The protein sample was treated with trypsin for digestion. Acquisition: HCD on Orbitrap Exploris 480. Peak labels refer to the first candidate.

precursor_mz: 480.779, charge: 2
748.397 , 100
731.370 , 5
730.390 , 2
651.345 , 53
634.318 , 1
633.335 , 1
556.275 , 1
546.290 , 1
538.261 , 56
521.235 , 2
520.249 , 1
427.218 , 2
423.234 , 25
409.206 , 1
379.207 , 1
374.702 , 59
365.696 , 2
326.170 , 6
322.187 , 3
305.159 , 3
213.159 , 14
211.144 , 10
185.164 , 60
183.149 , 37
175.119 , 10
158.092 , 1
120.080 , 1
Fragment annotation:
120.08	Imm-F
158.09	y1-NH3
175.12	y1
183.15	internal LP-CO
185.16	a2
211.14	internal LP
213.16	b2
305.16	y2-NH3
322.19	y2
326.17	internal PLD
365.70	y6-H2O^2
374.70	y6^2
423.23	y3
427.22	internal PLDT
520.25	y4-H2O
521.24	y4-NH3
538.26	y4
633.34	y5-H2O
634.32	y5-NH3
651.35	y5
730.39	y6-H2O
731.37	y6-NH3
748.40	y6
Best match: VLPLDTFR 0.99
Modifications: none
Formula: C45H73N11O12
Calculated mass: 959.5440 Da
Backbone bonds with an ion: 6 of 7
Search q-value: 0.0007
Order taken from the database: V1-L2